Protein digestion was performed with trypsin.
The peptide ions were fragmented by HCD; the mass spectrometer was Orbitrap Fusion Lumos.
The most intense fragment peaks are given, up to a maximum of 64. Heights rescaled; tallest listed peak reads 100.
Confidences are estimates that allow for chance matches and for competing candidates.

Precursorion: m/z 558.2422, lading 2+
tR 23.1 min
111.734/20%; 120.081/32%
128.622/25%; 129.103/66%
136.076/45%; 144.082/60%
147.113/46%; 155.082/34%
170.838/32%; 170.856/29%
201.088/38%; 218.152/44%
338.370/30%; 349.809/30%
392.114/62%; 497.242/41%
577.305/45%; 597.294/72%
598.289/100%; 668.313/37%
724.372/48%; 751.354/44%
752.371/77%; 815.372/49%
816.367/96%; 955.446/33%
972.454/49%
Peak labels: 218.152 = y2 +KA | 577.305 = y6 | 724.372 = y7 +F | 392.114 = b3 +M(+15.99)DE | 120.081 = imm. F
ID: M(+15.99)DEFGSTNKA
Match confidence: 0.90
Mods: oxidation on M1
Chemical formula: C45H70N12O19S
Precursor mass error: +8.7 ppm
Measured neutral mass: 1114.470 Da
Order not fixed by the main ion series: M1-E3, G5-N8, K9-A10